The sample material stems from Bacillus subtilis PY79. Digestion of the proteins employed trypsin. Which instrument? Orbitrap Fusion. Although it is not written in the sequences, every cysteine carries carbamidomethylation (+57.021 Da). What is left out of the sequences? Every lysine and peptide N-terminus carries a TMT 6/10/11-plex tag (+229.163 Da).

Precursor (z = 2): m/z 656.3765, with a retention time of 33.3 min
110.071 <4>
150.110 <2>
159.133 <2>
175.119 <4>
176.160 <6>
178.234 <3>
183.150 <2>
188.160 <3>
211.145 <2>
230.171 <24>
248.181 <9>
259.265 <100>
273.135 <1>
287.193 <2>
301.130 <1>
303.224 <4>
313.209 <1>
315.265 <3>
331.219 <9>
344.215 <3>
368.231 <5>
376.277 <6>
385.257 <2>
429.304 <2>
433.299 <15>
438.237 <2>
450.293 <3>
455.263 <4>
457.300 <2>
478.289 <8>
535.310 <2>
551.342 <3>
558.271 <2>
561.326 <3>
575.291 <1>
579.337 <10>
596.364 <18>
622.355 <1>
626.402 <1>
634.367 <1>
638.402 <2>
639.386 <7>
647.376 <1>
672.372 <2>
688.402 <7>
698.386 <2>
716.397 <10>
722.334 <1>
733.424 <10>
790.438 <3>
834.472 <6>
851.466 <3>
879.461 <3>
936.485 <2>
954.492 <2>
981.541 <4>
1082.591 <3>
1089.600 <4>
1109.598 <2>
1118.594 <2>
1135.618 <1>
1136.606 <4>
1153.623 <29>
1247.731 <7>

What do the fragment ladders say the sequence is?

The 2+ precursor at m/z 656.3765 corresponds to a neutral mass of 1310.738 Da.

Series: y; read from: C-terminus; start: water plus a proton (19.018):
y1 376.277: +357.259 = K(+229.16)
y2 433.299: +57.022 = G
y3 596.364: +163.065 = Y
y4 733.424: +137.060 = H
y5 834.472: +101.048 = T
y6 981.541: +147.069 = F
From the last y ion to the intact peptide (MH+): 330.20 = T with the terminal +229.16

Starting from a proton (1.007), the b series reads from the N-terminus:
b1 331.219: +330.212 = T with the terminal +229.16
b2 478.289: +147.070 = F
b3 579.337: +101.048 = T
b4 716.397: +137.060 = H
b5 879.461: +163.064 = Y
b6 936.485: +57.024 = G
Interval from the last b ion to the full peptide (MH+ less H2O): 357.25 = K(+229.16)

Matched to TFTHYGK, 1310.739 Da calc.

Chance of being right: 99%
Ions assigned: [(110.071, "Imm-H"), (230.171, "intact tag"), (303.224, "a1"), (331.219, "b1"), (376.277, "y1"), (433.299, "y2"), (450.293, "a2"), (478.289, "b2"), (551.342, "a3"), (561.326, "b3-H2O"), (579.337, "b3"), (596.364, "y3"), (647.376, "precursor-H2O++"), (688.402, "a4"), (698.386, "b4-H2O"), (716.397, "b4"), (733.424, "y4"), (834.472, "y5"), (851.466, "a5"), (879.461, "b5"), (936.485, "b6"), (981.541, "y6")]